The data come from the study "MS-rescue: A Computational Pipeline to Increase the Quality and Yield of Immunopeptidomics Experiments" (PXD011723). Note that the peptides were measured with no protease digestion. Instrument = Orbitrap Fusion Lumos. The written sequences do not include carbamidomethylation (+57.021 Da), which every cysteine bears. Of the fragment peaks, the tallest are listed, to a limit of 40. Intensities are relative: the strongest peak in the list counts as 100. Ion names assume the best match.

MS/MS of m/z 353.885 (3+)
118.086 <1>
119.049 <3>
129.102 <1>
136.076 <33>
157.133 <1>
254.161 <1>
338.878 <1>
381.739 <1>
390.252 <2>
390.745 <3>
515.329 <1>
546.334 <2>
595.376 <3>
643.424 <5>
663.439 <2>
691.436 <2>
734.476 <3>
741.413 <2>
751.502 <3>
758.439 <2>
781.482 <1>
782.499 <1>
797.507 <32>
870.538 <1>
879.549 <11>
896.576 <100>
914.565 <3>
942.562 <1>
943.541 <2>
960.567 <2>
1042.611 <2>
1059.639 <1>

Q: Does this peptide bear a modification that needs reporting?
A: No, nothing to report.

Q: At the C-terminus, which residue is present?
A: Valine, symbol V.

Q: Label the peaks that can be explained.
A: y1+ = 118.086, y5+ = 515.329, y6+ = 643.424, y8+ = 896.576, b6+ = 758.439, b8+ = 942.562, y7-NH3+ = 782.499, y8-NH3+ = 879.549, b6-NH3+ = 741.413, a8+ = 914.565, precursor+ = 1059.639, internal PR = 254.161, internal PRKGR = 595.376, immonium Y = 136.076

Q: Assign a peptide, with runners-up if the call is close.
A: YPRKGRIAV (prob. 99%)

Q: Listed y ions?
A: y1, y5, y6 and y8.

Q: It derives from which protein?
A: Dihydropyrimidinase-related protein 1 (CRMP1, Q14194), residues 395 to 403; it is shared, with other genes numbering 2.

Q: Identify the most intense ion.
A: Ion y8+ is the peak at m/z 896.576: the last 8 residues (PRKGRIAV), charge 1+.

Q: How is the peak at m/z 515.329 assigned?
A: The ion at m/z 515.329 is y5+, corresponding to the last 5 residues (GRIAV), charge 1+.